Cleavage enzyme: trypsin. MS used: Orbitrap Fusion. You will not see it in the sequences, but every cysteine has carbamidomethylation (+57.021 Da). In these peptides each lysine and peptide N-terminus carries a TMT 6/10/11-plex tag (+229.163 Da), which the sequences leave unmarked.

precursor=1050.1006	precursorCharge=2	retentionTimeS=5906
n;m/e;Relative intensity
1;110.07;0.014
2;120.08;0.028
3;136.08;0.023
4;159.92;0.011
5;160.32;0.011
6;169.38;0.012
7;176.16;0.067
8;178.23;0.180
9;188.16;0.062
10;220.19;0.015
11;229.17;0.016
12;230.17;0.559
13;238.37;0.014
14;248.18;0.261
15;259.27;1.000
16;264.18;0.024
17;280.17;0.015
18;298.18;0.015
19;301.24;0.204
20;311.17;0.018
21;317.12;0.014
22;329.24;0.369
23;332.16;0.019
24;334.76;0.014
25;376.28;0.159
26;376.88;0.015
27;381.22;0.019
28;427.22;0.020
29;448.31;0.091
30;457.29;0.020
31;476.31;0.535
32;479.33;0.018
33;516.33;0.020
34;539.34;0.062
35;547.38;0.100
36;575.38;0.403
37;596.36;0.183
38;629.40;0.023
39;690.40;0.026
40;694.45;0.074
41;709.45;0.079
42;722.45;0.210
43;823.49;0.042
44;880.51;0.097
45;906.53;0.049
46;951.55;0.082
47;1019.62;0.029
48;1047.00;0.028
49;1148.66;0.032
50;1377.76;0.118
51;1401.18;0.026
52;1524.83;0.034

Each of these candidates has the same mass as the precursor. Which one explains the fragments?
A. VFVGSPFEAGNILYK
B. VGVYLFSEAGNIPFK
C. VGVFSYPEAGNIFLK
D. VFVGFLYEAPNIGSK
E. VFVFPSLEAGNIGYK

Chosen: E (VFVFPSLEAGNIGYK).

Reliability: confident
Interpreted peaks:
* 120.08 = Imm-F
* 136.08 = Imm-Y
* 230.17 = cleaved tag
* 280.17 = internal PSL-H2O
* 298.18 = internal PSL
* 301.24 = a1
* 329.24 = b1
* 332.16 = internal FPS
* 376.28 = y1
* 427.22 = internal PSLE
* 448.31 = a2
* 476.31 = b2
* 539.34 = y2
* 547.38 = a3
* 575.38 = b3
* 596.36 = y3
* 694.45 = a4
* 709.45 = y4
* 722.45 = b4
* 823.49 = y5
* 880.51 = y6
* 906.53 = b6
* 951.55 = y7
* 1019.62 = b7
* 1148.66 = b8
* 1377.76 = y11
* 1524.83 = y12